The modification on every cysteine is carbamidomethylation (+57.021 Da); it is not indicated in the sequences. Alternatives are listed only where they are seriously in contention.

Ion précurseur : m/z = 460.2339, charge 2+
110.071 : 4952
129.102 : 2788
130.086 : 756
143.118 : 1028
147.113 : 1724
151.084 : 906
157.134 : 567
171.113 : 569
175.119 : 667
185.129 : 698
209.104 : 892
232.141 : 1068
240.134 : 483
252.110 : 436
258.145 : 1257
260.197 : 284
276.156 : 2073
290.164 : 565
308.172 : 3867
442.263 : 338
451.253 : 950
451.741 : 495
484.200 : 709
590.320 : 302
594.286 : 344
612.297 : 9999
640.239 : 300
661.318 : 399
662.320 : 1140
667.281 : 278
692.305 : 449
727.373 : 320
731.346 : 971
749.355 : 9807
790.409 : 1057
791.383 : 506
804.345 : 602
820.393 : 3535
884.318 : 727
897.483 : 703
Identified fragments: 147.113 [y1 +K], 612.297 [y6], 749.355 [y7 +H], 820.393 [y8 +A], 171.113 [b2 +VA], 308.172 [b3 +H], 129.102 [y1-H2O], 130.086 [y1-NH3], 594.286 [y6-H2O], 731.346 [y7-H2O], 290.164 [b3-H2O], 143.118 [a2], 209.104 [int(AH)], 110.071 [imm(H)]
Possible peptides: {"VAHATAAEK, carrying a sodium ion in place of a proton (+21.982 Da) at an undetermined site": 0.90}
From protein: Melanoma-associated antigen B1 (MAGEB1, P43366); Organism: Homo sapiens

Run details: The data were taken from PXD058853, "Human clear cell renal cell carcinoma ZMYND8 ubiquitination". Taxon: Homo sapiens. Cleaved with trypsin. Mass spectrometer used: LTQ Orbitrap Elite. Multiply charged fragments may be listed at their singly charged m/z, since the data were charge-deconvoluted.